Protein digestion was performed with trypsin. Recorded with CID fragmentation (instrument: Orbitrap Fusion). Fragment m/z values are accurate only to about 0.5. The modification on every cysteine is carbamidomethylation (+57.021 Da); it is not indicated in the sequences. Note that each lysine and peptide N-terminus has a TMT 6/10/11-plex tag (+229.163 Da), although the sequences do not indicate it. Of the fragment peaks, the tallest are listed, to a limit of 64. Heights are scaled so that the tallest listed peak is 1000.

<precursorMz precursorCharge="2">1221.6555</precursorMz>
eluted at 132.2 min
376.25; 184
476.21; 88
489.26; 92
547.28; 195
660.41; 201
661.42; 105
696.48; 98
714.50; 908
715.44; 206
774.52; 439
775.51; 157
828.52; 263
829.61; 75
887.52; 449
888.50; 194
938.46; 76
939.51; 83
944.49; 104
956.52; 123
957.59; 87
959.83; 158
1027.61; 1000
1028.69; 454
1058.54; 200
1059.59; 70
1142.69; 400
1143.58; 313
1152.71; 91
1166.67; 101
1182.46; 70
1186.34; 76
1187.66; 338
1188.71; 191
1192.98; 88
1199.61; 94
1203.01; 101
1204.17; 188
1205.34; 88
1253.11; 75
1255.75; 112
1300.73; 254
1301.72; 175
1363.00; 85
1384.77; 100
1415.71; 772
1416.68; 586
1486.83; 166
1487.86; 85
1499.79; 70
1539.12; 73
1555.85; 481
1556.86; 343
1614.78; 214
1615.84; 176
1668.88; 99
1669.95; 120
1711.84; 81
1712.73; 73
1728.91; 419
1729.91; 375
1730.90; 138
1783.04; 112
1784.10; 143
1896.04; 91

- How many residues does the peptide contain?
  The peptide has 18 residues.

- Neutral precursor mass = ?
  The expression (m/z − 1.00728) × 2 evaluates to 2441.296 Da.

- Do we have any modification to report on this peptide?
  No, nothing to report.

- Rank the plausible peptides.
  DMALNIGNEIDAQNPQIK, confident, 99%

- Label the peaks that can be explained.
  1027.61 = y(7); 714.50 = y(4); 1415.71 = b(11); 1416.68 = b(11) iso1; 1555.85 = y(12); 1028.69 = y(7) iso1; 887.52 = b(6); 774.52 = b(5); 1728.91 = b(14); 1142.69 = y(8); 1729.91 = b(14) iso1; 1556.86 = y(12) iso1; 1187.66 = b(9); 1143.58 = y(8) iso1; 828.52 = y(5); 1300.73 = b(10); 1614.78 = b(13); 715.44 = y(4) iso1; 660.41 = b(4); 1058.54 = b(8); 547.28 = b(3); 888.50 = b(6) iso1; 1188.71 = b(9) iso1; 376.25 = y(1); 1615.84 = b(13) iso1; 1301.72 = b(10) iso1; 1486.83 = b(12); 775.51 = b(5) iso1; 1784.10 = y(14) iso1; 956.52 = y(6); 1669.95 = y(13) iso1; 1255.75 = y(9); 1783.04 = y(14); 661.42 = b(4) iso1; 944.49 = b(7); 1384.77 = y(10); 1668.88 = y(13); 696.48 = y(4)-H2O; 489.26 = y(2); 1896.04 = y(15); 476.21 = b(2); 957.59 = y(6) iso1; 1487.86 = b(12) iso1; 939.51 = y(6)-NH3 or y(15)-H2O^2+; 1711.84 = b(14)-NH3; 938.46 = y(6)-H2O; 829.61 = y(5) iso1; 1712.73 = b(14)-NH3 iso1; 1059.59 = b(8) iso1